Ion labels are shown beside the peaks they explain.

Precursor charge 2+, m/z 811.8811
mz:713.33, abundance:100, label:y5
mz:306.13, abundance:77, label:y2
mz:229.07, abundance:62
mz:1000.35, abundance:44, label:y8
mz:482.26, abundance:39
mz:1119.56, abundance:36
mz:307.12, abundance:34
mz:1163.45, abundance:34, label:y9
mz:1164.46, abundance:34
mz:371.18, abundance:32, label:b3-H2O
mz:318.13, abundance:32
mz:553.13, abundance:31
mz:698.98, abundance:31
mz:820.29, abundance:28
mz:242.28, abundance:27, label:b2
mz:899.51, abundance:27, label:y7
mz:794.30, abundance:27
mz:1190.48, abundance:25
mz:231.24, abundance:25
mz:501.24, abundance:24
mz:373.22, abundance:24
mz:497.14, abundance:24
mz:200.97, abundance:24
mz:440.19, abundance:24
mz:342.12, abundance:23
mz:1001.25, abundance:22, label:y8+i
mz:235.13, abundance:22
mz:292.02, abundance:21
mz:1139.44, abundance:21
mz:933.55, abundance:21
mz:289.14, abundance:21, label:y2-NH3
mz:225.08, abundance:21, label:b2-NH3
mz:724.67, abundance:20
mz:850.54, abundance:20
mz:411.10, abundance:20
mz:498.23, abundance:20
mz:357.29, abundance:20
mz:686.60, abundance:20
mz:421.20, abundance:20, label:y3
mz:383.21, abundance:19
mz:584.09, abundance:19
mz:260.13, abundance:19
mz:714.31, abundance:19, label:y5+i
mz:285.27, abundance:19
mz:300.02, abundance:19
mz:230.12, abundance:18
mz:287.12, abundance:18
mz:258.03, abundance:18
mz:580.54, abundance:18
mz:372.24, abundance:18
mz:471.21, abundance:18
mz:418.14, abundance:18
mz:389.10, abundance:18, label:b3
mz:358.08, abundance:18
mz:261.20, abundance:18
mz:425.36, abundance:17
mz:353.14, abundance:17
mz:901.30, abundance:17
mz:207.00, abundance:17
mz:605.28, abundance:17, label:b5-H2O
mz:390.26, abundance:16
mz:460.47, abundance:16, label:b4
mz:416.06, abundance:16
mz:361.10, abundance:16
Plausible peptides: {"KLFAYTADYEDMR": "high, 99%"}
Modified residues: none; Chemical formula: C73H107N17O23S; Mass error: +1.8 ppm; Share of listed intensity explained: 31%; Organism: Bacillus subtilis; Observed mass: 1621.748 Da; Residues whose order the peaks leave open: K1-L2, A7-D8, Y9-E10, M12-R13

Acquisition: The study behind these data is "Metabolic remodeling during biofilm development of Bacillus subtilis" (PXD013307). The sample is from Bacillus subtilis subsp. subtilis NCIB 3610 = ATCC 6051 = DSM 10. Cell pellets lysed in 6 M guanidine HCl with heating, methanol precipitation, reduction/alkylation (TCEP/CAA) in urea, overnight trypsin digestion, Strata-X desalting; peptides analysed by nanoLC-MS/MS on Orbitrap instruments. The sample: strain: NCIB 3610; material: pellicle biofilm cells; time: 28 h. Cleavage enzyme: trypsin. Fragmentation was done with HCD. Low-resolution MS/MS; allow 0.5 m/z on fragment masses.